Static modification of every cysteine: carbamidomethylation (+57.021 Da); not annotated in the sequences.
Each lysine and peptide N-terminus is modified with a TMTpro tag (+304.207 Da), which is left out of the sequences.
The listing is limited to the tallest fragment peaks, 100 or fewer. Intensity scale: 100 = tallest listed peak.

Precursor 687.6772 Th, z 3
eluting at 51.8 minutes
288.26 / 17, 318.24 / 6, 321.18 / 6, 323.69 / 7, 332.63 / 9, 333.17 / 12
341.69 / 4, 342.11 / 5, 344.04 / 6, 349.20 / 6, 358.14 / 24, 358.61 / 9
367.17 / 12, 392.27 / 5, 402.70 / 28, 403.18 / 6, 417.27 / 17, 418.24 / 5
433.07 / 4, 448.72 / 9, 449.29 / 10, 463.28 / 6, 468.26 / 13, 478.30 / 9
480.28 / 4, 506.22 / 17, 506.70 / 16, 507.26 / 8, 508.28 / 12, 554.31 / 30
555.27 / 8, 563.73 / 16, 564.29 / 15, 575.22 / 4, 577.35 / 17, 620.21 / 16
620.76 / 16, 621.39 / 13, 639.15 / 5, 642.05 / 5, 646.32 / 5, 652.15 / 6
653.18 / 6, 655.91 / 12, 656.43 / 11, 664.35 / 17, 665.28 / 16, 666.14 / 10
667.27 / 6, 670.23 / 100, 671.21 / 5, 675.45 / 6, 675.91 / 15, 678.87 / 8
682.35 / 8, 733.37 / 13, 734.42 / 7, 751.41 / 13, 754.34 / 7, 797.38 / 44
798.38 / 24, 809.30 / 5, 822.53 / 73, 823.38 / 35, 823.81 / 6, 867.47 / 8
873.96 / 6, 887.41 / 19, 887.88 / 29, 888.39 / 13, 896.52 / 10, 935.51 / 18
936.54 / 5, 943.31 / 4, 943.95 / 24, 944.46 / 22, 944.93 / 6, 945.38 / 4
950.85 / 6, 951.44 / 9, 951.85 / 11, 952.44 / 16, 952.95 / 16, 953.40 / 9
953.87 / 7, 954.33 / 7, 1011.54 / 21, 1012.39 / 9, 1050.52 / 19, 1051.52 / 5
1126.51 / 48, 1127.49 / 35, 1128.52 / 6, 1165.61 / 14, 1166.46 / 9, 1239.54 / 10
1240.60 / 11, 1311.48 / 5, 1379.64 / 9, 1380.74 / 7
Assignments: 288.26 y(2) | 341.69 y(5)++ | 392.27 b(1) | 417.27 y(3) | 418.24 y(3) 13C | 448.72 y(7)++ | 463.28 b(2) | 506.22 y(8)++ | 554.31 y(4) | 555.27 y(4) 13C | 563.73 y(9)++ | 577.35 b(3) | 620.21 y(10)++ | 646.32 b(4)-H2O | 655.91 y(11)++ | 664.35 b(4) | 682.35 y(5) | 733.37 b(5)-H2O | 734.42 b(5)-H2O 13C | 751.41 b(5) | 754.34 b(12)++ | 797.38 y(6) | 798.38 y(6) 13C | 822.53 b(6) | 823.38 b(6) 13C | 887.88 b(14)++ | 896.52 y(7) | 935.51 b(7) | 936.54 b(7) 13C | 943.95 b(15)++ | 1011.54 y(8) | 1012.39 y(8) 13C | 1050.52 b(8) | 1051.52 b(8) 13C | 1126.51 y(9) | 1127.49 y(9) 13C | 1165.61 b(9) | 1166.46 b(9) 13C | 1239.54 y(10) | 1379.64 b(11) | 1380.74 b(11) 13C
Peptide call: SANSSAIDDVDQHELR, secure, 99%
Mods: only the fixed ones
Error: +0.1 ppm
Explained intensity: 52%
Taxon: Streptomyces formicae
Order not fixed by the main ion series: none

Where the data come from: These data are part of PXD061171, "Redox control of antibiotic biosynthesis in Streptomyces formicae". The sample comes from Streptomyces formicae. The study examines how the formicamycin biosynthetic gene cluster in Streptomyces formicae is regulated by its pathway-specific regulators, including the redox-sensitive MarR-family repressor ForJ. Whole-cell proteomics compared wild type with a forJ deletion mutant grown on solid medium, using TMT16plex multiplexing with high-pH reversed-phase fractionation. Experimental condition: material: whole-cell biomass; medium: SFM agar; time: 5 days growth. Protein digestion was performed with trypsin. Fragmentation was carried out by CID, with Orbitrap Eclipse as the instrument. The fragment scans are low resolution (about ±0.5 m/z).